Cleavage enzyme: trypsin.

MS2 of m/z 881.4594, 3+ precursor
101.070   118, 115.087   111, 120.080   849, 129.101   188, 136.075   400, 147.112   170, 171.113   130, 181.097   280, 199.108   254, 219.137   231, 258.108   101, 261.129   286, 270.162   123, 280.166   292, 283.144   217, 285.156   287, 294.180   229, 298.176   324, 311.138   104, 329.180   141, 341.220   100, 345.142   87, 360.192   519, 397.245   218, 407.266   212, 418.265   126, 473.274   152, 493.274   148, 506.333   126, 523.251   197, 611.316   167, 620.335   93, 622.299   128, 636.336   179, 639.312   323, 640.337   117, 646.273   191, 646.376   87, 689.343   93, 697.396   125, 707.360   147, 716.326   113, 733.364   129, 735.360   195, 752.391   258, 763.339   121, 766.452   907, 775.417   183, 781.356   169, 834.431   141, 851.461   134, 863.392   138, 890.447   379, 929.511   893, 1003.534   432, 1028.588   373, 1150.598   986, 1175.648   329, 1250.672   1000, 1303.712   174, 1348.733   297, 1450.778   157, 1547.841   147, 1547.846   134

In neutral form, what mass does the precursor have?
2641.356 Da [(m/z − 1.00728) × 3].

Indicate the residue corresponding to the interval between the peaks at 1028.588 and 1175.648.
The step is 147.060; phenylalanine (F) has residue mass 147.068 and matches it.

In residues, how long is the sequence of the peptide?
Residues: 23.

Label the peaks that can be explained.
147.112 y1 +K; 294.180 y2 +F; 407.266 y3 +I; 506.333 y4 +V; 766.452 y6 +PY; 929.511 y7 +Y; 1028.588 y8 +V; 1175.648 y9 +F; 1303.712 y11 +GA; 311.138 b2 +FY; 639.312 b5 +TNL; 752.391 b6 +I; 851.461 b7 +V; 129.101 y1-18; 834.431 b7-17; 283.144 a2; 611.316 a5; 329.180 TNL internal; 341.220 NLI internal; 345.142 SQE internal; 360.192 VYP internal; 473.274 PYVI internal; 523.251 VYPY internal; 101.070 immonium Q; 120.080 immonium F; 136.075 immonium Y

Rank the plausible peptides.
{"FYTNLIVGSQESGAFVYPYVIFK": "99%"}

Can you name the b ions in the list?
b2, b5, b6 and b7.